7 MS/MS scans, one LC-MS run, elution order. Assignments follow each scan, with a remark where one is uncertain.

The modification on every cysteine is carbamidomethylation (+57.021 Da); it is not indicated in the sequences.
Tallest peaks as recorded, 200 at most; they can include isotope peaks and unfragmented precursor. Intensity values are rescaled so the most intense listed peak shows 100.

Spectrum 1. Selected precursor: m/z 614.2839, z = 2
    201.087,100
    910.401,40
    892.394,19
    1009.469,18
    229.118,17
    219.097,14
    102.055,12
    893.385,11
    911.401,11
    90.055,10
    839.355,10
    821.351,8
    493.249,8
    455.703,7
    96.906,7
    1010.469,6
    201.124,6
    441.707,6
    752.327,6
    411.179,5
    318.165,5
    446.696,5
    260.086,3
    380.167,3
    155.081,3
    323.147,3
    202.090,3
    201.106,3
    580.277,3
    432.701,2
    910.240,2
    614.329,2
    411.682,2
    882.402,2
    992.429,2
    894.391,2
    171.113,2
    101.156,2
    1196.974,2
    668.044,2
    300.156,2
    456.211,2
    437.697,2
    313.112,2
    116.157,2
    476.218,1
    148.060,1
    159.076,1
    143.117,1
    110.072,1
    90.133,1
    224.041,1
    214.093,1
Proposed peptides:
1. ANHGLSGDSAVEA 0.99
Modified residues: none; Formula: C49H78N16O21; Theoretical neutral mass: 1226.5527 Da; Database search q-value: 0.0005
Annotation:
ion	m/z
y1	90.055
imm. E	102.055
imm. H	110.072
internal-GL-28	143.117
internal-SA	159.076
internal-GL	171.113
y2-18	201.087
internal-LS	201.124
y2-18 13C	202.090
y2	219.097
internal-VE	229.118
internal-SGD	260.086
y3-18	300.156
y3	318.165
b3	323.147
b4	380.167
b9-18^2	411.179
b9-18^2 13C	411.682
b10-18^2	446.696
b10^2	455.703
b5-17	476.218
b5	493.249
b6	580.277
b8	752.327
b9-18	821.351
b9	839.355
a10	882.402
b10-18	892.394
b10-17	893.385
b10-17 13C	894.391
b10	910.401
b10 13C	911.401
b11-17	992.429
b11	1009.469
b11 13C	1010.469

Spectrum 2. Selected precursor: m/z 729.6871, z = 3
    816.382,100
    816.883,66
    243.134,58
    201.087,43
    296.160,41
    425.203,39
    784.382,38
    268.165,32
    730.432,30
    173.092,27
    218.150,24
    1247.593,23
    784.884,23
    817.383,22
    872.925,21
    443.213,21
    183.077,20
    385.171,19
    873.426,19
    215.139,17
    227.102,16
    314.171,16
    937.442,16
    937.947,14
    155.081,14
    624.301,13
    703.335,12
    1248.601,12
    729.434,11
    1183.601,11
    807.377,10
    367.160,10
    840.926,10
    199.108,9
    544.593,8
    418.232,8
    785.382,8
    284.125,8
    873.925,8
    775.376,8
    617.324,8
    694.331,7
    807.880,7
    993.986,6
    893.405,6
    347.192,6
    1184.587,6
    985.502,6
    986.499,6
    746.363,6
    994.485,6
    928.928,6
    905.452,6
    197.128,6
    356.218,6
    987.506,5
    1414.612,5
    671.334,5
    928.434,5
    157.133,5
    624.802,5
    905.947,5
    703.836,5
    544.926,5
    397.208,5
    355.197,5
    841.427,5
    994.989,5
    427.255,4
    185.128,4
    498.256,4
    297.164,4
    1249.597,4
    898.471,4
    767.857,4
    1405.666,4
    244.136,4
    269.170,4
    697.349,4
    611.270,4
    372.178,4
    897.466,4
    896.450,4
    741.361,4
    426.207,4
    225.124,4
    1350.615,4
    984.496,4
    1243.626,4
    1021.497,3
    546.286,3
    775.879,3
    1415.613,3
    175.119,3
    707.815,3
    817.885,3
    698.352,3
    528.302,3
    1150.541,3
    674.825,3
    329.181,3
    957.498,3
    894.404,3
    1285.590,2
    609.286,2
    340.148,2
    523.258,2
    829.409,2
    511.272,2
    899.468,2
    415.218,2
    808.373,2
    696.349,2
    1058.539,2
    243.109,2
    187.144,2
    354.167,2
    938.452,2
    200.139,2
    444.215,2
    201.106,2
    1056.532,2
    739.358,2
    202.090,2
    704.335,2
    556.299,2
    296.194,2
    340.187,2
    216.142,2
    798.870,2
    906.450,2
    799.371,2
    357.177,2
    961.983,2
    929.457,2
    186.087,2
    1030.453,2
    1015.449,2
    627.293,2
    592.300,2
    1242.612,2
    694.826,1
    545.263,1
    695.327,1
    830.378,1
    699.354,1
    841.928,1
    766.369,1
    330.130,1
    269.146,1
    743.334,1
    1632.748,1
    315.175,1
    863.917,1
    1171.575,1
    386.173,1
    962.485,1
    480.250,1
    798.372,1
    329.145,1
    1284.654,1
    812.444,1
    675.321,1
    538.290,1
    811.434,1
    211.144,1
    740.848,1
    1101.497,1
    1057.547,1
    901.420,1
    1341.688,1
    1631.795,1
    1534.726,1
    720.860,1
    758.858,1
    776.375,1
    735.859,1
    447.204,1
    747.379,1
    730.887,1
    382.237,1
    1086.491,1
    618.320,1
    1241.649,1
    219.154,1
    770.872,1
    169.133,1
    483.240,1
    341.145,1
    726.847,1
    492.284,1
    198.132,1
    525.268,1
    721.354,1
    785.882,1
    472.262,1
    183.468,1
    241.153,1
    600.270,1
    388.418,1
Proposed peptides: none found

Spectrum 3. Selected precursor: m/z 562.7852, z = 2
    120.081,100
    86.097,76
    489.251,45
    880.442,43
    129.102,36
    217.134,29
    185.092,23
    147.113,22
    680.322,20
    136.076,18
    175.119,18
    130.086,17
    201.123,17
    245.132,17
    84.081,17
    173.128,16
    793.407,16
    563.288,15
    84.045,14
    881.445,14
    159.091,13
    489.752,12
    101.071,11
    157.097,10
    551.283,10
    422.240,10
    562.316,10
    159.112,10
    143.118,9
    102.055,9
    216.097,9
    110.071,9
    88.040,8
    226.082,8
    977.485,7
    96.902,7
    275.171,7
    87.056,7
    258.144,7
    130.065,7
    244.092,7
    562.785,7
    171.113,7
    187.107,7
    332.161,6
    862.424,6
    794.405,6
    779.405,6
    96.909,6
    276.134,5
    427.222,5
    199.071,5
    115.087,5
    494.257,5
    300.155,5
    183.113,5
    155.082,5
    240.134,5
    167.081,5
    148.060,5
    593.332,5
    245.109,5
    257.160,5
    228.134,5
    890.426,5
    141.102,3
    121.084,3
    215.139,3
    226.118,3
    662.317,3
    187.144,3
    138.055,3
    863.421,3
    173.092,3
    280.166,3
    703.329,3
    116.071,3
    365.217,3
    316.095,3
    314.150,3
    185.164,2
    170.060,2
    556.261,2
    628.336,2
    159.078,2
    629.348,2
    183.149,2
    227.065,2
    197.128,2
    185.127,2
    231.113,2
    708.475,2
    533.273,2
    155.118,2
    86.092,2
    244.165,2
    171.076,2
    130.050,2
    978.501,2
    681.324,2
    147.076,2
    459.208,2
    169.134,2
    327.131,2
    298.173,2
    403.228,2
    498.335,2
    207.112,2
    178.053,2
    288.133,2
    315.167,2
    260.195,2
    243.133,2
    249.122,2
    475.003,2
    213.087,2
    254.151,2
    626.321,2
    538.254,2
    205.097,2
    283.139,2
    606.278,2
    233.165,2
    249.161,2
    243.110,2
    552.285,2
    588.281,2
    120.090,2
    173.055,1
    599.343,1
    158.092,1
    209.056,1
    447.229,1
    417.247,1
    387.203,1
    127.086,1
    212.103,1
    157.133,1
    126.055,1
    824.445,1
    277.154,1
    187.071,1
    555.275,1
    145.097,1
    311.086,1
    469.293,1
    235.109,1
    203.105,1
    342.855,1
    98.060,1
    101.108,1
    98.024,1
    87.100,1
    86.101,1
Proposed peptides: none found

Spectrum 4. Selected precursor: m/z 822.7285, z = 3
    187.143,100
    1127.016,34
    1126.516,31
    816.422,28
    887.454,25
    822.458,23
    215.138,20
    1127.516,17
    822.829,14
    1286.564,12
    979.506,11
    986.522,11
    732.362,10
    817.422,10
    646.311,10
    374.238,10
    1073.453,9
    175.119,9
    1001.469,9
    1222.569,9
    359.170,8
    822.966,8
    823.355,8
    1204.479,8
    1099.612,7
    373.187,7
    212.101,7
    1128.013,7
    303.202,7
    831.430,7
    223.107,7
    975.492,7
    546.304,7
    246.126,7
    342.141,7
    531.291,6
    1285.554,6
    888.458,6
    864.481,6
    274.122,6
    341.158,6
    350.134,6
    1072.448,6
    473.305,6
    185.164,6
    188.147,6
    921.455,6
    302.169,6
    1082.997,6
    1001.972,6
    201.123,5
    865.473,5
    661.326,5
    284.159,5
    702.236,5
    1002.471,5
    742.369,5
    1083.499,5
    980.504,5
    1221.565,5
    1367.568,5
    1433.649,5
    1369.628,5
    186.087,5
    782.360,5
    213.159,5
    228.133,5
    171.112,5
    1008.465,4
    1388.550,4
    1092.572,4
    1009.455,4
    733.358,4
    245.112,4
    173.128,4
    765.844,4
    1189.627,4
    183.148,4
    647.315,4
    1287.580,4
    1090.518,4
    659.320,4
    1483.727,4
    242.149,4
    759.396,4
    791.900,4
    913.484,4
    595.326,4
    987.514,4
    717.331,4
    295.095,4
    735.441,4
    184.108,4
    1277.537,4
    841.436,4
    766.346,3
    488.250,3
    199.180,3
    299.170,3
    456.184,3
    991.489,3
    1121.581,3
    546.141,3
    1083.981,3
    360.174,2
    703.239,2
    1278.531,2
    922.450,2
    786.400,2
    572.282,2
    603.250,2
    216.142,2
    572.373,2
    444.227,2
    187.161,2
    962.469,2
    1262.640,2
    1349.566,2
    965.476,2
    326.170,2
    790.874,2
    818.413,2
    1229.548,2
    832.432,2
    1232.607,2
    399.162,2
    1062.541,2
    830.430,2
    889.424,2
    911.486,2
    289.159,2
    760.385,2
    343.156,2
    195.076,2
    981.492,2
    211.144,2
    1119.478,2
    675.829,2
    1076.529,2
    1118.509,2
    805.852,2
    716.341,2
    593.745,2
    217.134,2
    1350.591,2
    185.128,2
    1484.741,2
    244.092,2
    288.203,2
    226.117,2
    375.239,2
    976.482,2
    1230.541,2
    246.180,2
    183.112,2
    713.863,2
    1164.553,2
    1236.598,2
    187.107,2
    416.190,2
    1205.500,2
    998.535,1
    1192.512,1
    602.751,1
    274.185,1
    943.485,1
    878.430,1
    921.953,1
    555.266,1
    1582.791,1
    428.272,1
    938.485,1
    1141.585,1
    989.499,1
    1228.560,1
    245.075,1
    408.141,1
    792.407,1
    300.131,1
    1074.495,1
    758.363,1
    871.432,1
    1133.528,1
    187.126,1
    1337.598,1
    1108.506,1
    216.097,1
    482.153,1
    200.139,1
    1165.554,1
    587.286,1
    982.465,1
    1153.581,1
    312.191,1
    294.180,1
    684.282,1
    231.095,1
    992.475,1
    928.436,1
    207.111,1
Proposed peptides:
1. CLVAGGTGPM[Oxidation]DEYLVAGIDEINR 0.99
Modified residues: oxidation on M10; Formula: C104H168N28O37S2; Theoretical neutral mass: 2465.1567 Da; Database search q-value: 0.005
Annotation:
ion	m/z
y1	175.119
internal-AGG	186.087
internal-GGT	216.097
internal-VAG	228.133
internal-AGI	242.149
a2	246.126
b2	274.122
y2	289.159
b3	373.187
internal-DEY	408.141
b4	444.227
y4	531.291
y5	646.311
y5 13C	647.315
b7	659.320
b8	716.341
y6-17	742.369
y6	759.396
y7	816.422
y7 13C	817.422
y8	887.454
y8 13C	888.458
y9	986.522
y10	1099.612
y22^2	1153.581
b12	1204.479
b13-18	1349.566
b13	1367.568

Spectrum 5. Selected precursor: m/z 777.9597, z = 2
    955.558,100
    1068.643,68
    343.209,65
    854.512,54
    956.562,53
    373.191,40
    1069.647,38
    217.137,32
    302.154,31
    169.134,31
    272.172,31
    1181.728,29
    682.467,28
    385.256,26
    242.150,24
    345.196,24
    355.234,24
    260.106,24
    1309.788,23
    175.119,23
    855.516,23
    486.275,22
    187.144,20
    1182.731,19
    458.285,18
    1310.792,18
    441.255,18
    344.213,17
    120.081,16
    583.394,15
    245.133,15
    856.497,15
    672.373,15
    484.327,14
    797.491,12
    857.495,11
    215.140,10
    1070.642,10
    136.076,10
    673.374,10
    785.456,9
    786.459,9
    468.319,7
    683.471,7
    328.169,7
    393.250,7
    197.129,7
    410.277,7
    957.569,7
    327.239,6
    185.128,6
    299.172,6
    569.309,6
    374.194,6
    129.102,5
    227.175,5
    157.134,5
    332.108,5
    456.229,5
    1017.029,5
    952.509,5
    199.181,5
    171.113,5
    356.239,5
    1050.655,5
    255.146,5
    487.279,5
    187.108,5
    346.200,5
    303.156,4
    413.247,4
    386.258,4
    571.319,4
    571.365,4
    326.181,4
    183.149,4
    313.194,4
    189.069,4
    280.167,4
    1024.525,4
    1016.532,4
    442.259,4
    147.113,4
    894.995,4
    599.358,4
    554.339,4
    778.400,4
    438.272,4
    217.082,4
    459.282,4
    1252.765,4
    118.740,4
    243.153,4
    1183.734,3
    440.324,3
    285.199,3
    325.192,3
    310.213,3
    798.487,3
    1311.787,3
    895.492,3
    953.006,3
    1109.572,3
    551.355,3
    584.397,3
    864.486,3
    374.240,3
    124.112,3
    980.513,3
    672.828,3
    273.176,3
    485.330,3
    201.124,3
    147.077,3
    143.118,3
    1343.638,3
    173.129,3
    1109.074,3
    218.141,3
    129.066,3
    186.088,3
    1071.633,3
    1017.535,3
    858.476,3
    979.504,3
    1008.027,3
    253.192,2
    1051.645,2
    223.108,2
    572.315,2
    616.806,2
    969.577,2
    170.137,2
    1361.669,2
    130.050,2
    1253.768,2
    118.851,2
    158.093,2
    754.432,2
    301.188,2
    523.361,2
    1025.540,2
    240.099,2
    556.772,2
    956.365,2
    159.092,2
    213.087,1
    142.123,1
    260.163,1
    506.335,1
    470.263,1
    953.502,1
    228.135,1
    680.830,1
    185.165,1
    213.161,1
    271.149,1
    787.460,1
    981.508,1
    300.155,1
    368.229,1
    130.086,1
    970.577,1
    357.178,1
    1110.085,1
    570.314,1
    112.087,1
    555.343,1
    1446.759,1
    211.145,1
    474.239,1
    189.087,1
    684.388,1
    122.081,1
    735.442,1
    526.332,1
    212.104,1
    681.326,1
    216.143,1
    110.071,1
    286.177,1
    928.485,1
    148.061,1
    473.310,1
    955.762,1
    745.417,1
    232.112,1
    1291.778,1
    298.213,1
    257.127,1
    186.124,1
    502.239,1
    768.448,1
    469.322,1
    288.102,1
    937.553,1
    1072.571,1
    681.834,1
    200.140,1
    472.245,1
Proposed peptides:
1. LMGALLTGDVVVLPR as its M+1 isotope 0.99
Modified residues: none; Formula: C70H124N18O19S; Theoretical neutral mass: 1552.9011 Da; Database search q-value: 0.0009
Annotation:
ion	m/z
imm. R-17	112.087
internal-GA	129.066
internal-AL-28	157.134
y1-17	158.093
y1	175.119
internal-LP-28	183.149
internal-AL	185.128
internal-VL-28	185.165
internal-LT-28	187.144
internal-MG	189.069
internal-LT-18	197.129
internal-LL-28	199.181
internal-LP	211.145
internal-VL	213.161
internal-LT	215.140
internal-LT 13C	216.143
a2	217.137
a2 13C	218.141
internal-LL	227.175
internal-GAL	242.150
internal-GAL 13C	243.153
b2	245.133
y2-17	255.146
internal-MGA	260.106
y2	272.172
y2 13C	273.176
internal-ALL	298.213
b3	302.154
b3 13C	303.156
internal-VLP	310.213
a4	345.196
a4 13C	346.200
internal-GALL	355.234
internal-GALL 13C	356.239
y3-17	368.229
b4	373.191
b4 13C	374.194
y3	385.256
y3 13C	386.258
y4	484.327
y4 13C	485.330
b5	486.275
b5 13C	487.279
a6	571.365
y5	583.394
y5 13C	584.397
b6	599.358
y6	682.467
y6 13C	683.471
parent-18^2	768.448
y7	797.491
y8	854.512
y8 13C	855.516
y9-18	937.553
y9	955.558
y9 13C	956.562
y9 13C2	957.569
y10	1068.643
y10 13C	1069.647
y10 13C2	1070.642
y11	1181.728
y11 13C	1182.731
y11 13C2	1183.734
y12	1252.765
y12 13C	1253.768
y13-18	1291.778
y13	1309.788
y13 13C	1310.792
y13 13C2	1311.787

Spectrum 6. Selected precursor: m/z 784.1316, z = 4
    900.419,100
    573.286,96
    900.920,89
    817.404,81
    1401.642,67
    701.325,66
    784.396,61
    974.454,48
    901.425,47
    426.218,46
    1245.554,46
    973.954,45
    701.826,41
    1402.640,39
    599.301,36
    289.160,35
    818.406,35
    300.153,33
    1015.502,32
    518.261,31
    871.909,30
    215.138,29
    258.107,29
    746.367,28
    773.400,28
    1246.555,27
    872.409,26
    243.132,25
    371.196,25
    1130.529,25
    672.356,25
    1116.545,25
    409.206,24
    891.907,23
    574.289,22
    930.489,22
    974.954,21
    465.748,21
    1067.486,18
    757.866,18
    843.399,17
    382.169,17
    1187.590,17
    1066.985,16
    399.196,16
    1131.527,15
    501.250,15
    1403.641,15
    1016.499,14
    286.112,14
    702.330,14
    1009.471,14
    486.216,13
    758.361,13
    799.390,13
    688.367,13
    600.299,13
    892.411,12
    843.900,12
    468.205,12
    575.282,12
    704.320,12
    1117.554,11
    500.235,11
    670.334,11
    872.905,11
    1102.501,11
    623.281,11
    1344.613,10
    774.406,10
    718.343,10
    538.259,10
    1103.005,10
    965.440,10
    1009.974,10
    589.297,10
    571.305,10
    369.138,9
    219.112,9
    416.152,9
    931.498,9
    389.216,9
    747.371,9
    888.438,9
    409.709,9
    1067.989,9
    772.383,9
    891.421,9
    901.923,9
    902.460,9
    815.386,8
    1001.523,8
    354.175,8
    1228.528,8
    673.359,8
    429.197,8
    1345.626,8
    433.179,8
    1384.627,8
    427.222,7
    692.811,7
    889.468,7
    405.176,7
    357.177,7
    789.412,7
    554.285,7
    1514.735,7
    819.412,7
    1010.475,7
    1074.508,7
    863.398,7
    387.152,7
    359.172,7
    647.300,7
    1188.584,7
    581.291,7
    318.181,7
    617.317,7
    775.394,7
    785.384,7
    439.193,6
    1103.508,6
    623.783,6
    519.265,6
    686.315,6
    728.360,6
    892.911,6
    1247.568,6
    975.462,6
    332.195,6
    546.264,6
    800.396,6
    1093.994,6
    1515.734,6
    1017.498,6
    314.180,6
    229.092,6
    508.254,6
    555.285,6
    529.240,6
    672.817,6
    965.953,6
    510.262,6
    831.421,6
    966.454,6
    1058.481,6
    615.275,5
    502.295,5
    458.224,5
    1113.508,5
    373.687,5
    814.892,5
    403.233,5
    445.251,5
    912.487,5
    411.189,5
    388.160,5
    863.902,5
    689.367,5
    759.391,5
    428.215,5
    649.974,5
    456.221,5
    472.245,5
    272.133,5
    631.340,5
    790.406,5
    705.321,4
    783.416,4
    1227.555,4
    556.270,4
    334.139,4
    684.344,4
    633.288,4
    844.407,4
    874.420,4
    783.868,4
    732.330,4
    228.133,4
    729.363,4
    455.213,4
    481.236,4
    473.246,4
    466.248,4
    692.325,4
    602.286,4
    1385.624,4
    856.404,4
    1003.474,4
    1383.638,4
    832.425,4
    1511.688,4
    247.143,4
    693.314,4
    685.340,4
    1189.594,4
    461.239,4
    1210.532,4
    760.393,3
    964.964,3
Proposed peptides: no peptide assigned

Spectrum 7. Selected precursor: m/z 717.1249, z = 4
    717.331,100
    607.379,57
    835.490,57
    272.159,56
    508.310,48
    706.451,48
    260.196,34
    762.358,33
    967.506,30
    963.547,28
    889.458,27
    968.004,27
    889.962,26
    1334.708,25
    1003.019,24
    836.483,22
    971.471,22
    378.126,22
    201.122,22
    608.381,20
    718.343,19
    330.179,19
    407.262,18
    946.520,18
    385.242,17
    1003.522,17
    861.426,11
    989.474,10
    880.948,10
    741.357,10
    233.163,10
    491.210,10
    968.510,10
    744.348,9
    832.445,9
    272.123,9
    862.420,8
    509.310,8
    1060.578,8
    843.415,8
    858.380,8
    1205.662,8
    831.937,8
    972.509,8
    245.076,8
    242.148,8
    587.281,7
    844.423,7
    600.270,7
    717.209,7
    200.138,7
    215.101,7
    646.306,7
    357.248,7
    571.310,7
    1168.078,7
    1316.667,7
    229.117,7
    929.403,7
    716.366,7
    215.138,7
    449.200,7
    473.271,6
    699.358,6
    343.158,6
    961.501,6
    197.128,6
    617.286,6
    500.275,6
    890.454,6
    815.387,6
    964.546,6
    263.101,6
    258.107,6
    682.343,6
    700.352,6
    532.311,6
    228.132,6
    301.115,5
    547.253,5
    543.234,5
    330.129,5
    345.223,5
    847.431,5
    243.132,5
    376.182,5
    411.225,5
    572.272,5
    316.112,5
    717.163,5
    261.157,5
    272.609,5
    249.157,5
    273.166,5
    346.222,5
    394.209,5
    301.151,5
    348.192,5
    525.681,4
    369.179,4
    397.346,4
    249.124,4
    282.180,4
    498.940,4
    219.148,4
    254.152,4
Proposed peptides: no reliable match

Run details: Species: Phormidium sp. OSCR. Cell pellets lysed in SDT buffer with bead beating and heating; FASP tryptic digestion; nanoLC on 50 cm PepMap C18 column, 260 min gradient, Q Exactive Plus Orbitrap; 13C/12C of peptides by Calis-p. Digestion was done with trypsin. Dissociation method: HCD.